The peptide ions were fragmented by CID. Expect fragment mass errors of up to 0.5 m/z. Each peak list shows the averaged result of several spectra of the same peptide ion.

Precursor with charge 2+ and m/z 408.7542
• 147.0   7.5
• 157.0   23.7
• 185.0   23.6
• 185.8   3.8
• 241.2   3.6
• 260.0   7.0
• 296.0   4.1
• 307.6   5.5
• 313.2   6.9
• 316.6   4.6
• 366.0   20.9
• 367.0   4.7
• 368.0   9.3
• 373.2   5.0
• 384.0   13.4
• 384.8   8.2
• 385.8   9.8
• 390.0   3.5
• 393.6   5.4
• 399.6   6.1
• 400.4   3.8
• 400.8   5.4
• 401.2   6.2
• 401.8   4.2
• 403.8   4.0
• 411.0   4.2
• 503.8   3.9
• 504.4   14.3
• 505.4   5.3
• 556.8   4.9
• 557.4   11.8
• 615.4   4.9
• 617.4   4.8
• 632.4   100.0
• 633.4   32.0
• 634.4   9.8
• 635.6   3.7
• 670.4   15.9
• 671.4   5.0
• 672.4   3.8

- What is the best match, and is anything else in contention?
  AIQMLIK, probability 98%

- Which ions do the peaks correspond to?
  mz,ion
632.4,y5
633.4,y5 isotope
157.0,a2
185.0,b2
670.4,b6
504.4,y4
557.4,b5
147.0,y1
313.2,b3
505.4,y4 isotope
671.4,b6 isotope
615.4,y5-NH3

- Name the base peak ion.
  m/z 632.4 = y5; the last 5 residues (QMLIK), charge 1+.

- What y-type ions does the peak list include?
  y1, y4 and y5.

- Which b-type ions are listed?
  b2, b3, b5 and b6.

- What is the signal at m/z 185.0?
  m/z 185.0 = b2; the first 2 residues (AI), charge 1+.